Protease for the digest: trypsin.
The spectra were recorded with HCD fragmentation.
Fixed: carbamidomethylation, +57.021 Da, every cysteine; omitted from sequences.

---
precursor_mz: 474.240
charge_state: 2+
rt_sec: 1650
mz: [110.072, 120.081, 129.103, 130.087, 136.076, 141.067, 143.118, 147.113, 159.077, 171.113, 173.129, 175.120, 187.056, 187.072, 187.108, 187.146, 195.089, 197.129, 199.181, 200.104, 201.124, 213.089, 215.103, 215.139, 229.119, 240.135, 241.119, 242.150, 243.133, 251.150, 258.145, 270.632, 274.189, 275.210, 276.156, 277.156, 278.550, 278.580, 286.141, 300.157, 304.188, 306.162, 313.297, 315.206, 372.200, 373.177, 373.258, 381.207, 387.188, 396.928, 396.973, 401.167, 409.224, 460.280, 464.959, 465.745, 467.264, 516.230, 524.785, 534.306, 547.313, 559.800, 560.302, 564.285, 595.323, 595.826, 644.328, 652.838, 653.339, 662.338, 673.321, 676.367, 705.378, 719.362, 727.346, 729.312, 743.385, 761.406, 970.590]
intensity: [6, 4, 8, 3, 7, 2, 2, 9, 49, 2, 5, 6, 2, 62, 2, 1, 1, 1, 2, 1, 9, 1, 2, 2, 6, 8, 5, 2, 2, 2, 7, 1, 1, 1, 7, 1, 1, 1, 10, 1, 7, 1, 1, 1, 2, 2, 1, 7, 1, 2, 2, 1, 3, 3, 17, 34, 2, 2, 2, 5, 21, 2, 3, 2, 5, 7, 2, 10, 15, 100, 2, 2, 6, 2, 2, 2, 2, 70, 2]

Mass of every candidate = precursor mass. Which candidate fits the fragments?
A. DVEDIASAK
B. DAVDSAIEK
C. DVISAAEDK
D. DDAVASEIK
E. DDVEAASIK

Option B.

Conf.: 0.99
Peak identities: 129.103 (y(1)-H2O) | 130.087 (y(1)-NH3) | 143.118 (AV-CO internal) | 147.113 (y(1)) | 159.077 (a(2)) | 171.113 (AV internal) | 187.072 (b(2)) | 187.108 (VD-CO internal) | 215.103 (VD internal) | 215.139 (IE-CO internal) | 243.133 (IE internal) | 258.145 (a(3)) | 276.156 (y(2)) | 286.141 (b(3)) | 372.200 (y(7)-H2O++) | 381.207 (y(7)++) | 387.188 (DSAI internal) | 401.167 (b(4)) | 460.280 (y(4)) | 547.313 (y(5)) | 644.328 (y(6)-H2O) | 662.338 (y(6)) | 761.406 (y(7))